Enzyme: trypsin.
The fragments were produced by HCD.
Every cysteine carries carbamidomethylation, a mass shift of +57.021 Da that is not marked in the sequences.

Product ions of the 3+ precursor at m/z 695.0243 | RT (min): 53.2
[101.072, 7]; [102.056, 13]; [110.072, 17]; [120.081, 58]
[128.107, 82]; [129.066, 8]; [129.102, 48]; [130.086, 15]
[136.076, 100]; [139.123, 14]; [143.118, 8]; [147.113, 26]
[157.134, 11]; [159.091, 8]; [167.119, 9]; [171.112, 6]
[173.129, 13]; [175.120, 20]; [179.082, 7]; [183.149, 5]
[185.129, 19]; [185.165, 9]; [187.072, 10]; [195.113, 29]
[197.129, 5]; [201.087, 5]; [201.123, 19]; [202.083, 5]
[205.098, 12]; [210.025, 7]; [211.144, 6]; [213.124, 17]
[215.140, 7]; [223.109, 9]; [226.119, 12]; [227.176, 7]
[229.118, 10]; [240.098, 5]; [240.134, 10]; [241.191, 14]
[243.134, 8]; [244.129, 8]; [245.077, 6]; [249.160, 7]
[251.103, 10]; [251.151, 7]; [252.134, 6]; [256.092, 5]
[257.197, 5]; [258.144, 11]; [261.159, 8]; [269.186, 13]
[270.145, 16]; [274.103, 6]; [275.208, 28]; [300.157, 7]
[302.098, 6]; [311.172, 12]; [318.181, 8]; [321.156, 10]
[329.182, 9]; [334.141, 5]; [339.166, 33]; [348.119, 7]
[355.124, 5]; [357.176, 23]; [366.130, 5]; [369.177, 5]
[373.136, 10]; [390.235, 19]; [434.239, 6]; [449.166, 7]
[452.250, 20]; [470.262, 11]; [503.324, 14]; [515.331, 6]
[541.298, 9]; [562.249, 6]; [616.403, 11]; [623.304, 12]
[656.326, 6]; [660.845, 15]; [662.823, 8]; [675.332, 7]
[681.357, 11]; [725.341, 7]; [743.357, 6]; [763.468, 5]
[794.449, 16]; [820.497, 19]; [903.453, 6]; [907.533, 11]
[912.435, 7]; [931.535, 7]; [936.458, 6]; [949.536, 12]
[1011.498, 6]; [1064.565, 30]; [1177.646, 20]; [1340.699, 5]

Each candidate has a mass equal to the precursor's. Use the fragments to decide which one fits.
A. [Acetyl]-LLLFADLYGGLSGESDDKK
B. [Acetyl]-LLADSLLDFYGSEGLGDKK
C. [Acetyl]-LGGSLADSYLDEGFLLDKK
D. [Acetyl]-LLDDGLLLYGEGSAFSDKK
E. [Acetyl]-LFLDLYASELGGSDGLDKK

[Acetyl]-LGGSLADSYLDEGFLLDKK, labeled C. b and y ions matched in the spectrum: 4 for A, 4 for B, 18 for C, 4 for D and 4 for E.

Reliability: very high, 99%
Assigned peaks: 102.056 immonium E; 120.081 immonium F; 128.107 a1; 129.102 y1-H2O; 130.086 y1-NH3; 136.076 immonium Y; 147.113 y1; 173.129 SL-CO internal; 185.129 a2; 187.072 AD internal; 195.113 b2-H2O; 201.123 SL internal; 202.083 GGS internal; 205.098 GF internal; 213.124 b2; 223.109 SY-CO internal; 227.176 LL internal; 229.118 LD internal; 240.134 GSL-H2O internal; 244.129 DK internal; 245.077 DE internal; 251.103 SY internal; 252.134 b3-H2O; 256.092 ADS-H2O internal; 257.197 y2-H2O; 258.144 GSL internal; 261.159 FL internal; 270.145 b3; 274.103 ADS internal; 275.208 y2; 300.157 LAD internal; 302.098 DEG internal; 318.181 GFL internal; 329.182 a4; 334.141 EGF internal; 339.166 b4-H2O; 348.119 DSY-H2O internal; 357.176 b4; 366.130 DSY internal; 390.235 y3; 449.166 DEGF internal; 452.250 b5-H2O; 470.262 b5; 503.324 y4; 541.298 b6; 616.403 y5; 656.326 b7; 725.341 b8-H2O; 743.357 b8; 763.468 y6; 820.497 y7; 949.536 y8; 1064.565 y9; 1177.646 y10; 1340.699 y11